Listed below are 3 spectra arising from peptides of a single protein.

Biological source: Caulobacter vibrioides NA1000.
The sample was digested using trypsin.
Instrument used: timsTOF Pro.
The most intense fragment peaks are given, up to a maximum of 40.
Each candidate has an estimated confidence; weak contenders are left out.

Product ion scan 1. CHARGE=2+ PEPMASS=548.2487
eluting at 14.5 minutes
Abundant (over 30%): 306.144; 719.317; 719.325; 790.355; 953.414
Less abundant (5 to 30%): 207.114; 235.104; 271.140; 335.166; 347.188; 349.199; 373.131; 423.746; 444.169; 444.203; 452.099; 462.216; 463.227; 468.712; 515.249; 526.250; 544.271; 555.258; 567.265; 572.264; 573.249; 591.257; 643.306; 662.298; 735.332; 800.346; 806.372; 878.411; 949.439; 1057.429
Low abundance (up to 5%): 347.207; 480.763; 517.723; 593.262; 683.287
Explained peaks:
mz,ion
347.188,y3 +KAE
462.216,y4 +D
591.257,y5 +E
662.298,y6 +A
719.317,y7 +G
790.355,y8 +A
953.414,y9 +Y
306.144,b3 +AAY
444.203,y4-H2O
573.249,y5-H2O
373.131,internal GAED
Top candidate: AAYAGAEDKAE [high, 99%]

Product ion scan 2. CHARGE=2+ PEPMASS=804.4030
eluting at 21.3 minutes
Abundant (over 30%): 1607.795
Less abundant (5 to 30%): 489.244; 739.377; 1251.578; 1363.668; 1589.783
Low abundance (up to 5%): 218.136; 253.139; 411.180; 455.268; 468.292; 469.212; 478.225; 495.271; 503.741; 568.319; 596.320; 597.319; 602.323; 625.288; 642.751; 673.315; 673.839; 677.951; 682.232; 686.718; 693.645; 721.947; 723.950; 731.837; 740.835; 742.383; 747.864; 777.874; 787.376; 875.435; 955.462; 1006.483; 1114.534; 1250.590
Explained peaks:
mz,ion
489.244,y4
602.323,y5 +L
739.377,y6 +H
955.462,y8 +TD
478.225,y8++
1250.590,y11 +HTG
1363.668,y12 +L
747.864,y13++ +M
495.271,b4
596.320,b5 +T
1006.483,b9
503.741,b9++
673.839,y12-NH3++
1607.795,parent
Top candidate: IMLHTGTDHLGQER [high, 99%]

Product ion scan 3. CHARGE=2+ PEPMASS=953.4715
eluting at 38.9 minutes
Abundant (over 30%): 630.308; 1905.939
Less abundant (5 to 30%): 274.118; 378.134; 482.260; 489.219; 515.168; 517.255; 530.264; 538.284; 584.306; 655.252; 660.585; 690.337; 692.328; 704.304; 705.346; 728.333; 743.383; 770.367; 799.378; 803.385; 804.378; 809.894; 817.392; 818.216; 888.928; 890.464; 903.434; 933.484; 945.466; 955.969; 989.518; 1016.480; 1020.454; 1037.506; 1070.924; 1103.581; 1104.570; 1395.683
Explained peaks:
mz,ion
630.308,y6
743.383,y7 +L
890.464,y8 +F
989.518,y9 +V
1103.581,y10 +N
274.118,b2 +IC[Carbamidomethyl]
489.219,b4 +QS
704.304,b6 +QS
803.385,b7 +V
1016.480,b9 +NV
1905.939,parent
Top candidate: IC[Carbamidomethyl]QSQSVNVFLPGDVDK [high, 99%]

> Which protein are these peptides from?
Ribonucleoside-diphosphate reductase (CCNA_03607, A0A0H3CC10).

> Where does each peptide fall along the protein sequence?
IMLHTGTDHLGQER (307-320), ICQSQSVNVFLPGDVDK (551-567), AAYAGAEDKAE (596-606).

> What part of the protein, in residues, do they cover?
42 of 627 residues covered (7%).